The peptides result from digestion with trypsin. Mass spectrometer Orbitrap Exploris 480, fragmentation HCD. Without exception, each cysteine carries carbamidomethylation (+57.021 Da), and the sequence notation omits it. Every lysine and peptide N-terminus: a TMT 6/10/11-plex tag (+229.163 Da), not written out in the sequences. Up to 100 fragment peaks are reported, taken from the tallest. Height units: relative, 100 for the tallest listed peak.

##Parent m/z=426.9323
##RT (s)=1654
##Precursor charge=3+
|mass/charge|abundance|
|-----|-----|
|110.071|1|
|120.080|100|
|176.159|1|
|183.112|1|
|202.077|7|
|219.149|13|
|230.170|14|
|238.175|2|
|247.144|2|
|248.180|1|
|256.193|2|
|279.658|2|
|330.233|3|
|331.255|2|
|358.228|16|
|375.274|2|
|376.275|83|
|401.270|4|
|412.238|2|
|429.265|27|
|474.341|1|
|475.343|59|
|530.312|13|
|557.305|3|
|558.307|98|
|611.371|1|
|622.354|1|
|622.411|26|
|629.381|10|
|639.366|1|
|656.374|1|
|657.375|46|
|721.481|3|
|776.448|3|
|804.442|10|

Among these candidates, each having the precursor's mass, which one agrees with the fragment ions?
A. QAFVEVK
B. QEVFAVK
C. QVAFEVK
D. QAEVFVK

D, peptide QAEVFVK. Matches (b and y ions) = 6 for A, 5 for B, 5 for C and 10 for D.

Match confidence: very strong
Fragment assignments:
immonium F: 120.080
internal VF-CO: 219.149
cleaved tag: 230.170
y2 2+: 238.175
internal VF: 247.144
a1: 330.233
b1: 358.228
y1: 376.275
a2: 401.270
b2-NH3: 412.238
b2: 429.265
y2: 475.343
a3: 530.312
b3: 558.307
y3: 622.411
a4: 629.381
b4-H2O: 639.366
b4: 657.375
y4: 721.481
a5: 776.448
b5: 804.442